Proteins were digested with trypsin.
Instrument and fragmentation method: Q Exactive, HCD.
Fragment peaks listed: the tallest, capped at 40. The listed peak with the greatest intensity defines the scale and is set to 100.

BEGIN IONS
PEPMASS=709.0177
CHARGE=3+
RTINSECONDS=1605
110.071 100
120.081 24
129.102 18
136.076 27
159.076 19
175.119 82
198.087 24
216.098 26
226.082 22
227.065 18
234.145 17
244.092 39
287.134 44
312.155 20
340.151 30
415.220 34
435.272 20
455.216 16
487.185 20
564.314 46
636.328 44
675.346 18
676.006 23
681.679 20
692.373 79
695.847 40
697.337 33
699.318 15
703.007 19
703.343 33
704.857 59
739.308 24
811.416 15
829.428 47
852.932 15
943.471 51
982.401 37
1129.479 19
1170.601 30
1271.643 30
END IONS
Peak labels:
mz,ion
175.119,y1
435.272,y3
564.314,y4
692.373,y5
829.428,y6
415.220,y6++
943.471,y7
1170.601,y9
1271.643,y10
636.328,y10++
704.857,y11++
811.416,y13++
244.092,b2
675.346,y5-NH3
695.847,y11-H2O++
226.082,b2-H2O
227.065,b2-NH3
340.151,b3-NH3
487.185,b4-NH3
699.318,b6-H2O
216.098,a2
703.007,parent-H2O+++
703.343,parent-NH3+++
110.071,imm H
120.081,imm F
Match: QDIM(ox)NVHTNINHQEIFR
Match probability: 99%
Other possibilities: none
PTMs: oxidation on M4; Calculated mass: 2124.0171 Da; Precursor error: +6.7 ppm; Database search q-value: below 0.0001; Precursor neutral mass: 2124.031 Da; Order not shown by the fragments: Q1-D2, I3-M4, N5-V6, N9-I10, I15-F16